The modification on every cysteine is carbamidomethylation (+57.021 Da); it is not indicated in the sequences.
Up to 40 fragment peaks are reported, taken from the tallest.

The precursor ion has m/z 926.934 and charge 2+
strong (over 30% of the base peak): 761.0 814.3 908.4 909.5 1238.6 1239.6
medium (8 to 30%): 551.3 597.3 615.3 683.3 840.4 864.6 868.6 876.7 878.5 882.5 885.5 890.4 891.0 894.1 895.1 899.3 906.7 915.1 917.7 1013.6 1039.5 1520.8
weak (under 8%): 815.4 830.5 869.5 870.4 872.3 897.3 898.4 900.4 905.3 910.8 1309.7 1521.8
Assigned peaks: {"814.3": "y10+", "885.5": "y11+", "1013.6": "y13+", "1238.6": "y16+", "1309.7": "y17+", "1520.8": "y20+", "761.0": "y20++", "615.3": "b8+", "840.4": "b11+", "897.3": "b12+", "1039.5": "b14+", "882.5": "y23-H2O++", "597.3": "b8-H2O+", "917.7": "p-H2O++", "815.4": "y10+ isotope", "1239.6": "y16+ isotope", "1521.8": "y20+ isotope"}
Match: AGGM(+15.99)PGGAPGAGAAPSGGSGAGPK
Probability correct: 0.90
Mods: oxidation on M4; Elemental formula: C75H121N25O28S; Calculated mass: 1851.8534 Da; Bonds covered: 7 of 23; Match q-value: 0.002; Protein: Uncharacterized protein (CHLRE_08g372100v5, A8JEU4); Protein positions: 623-646; Protein's organism: Chlamydomonas reinhardtii; Residues the ladder does not order: A1-M4, P5-G7, P9-A11, P15-K24

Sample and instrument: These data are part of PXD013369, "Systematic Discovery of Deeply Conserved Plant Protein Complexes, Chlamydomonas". Species sampled: Chlamydomonas reinhardtii. The digest was prepared with trypsin. Fragmentation was carried out by CID. Fragment masses are of low resolution, good to about 0.5 m/z.